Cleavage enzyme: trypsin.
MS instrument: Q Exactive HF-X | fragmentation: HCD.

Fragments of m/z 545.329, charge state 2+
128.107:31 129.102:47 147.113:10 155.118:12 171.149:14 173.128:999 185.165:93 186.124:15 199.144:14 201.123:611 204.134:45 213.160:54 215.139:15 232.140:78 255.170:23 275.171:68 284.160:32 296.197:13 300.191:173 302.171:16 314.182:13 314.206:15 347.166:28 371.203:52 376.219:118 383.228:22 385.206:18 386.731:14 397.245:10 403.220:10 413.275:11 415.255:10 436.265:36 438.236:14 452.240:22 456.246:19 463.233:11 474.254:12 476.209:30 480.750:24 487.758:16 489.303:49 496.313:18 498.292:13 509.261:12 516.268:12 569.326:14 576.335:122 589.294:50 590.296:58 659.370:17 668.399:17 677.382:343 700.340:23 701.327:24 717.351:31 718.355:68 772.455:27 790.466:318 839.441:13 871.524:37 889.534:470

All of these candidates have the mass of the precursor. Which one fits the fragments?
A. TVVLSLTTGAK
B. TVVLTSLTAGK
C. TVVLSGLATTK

B, which is TVVLTSLTAGK.

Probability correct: 0.99
Fragment assignments: 173.128 a2; 201.123 b2; 889.534 y9; 677.382 y7; 790.466 y8; 300.191 b3; 576.335 y6; 376.219 y4; 185.165 int VL-CO; 275.171 y3; 213.160 int VL; 489.303 y5; 129.102 y1-H2O; 204.134 y2; 871.524 y9-H2O; 436.265 y9-H2O++; 284.160 int LTS-H2O; 772.455 y8-H2O; 496.313 b5-H2O; 659.370 y7-H2O; 302.171 int LTS; 186.124 y2-H2O; 215.139 int LT; 314.206 int VLT; 199.144 int VV; 386.731 y8-H2O++; 171.149 int VV-CO; 296.197 int VLT-H2O; 413.275 b4; 147.113 y1; 403.220 int TSLT; 415.255 int LTSL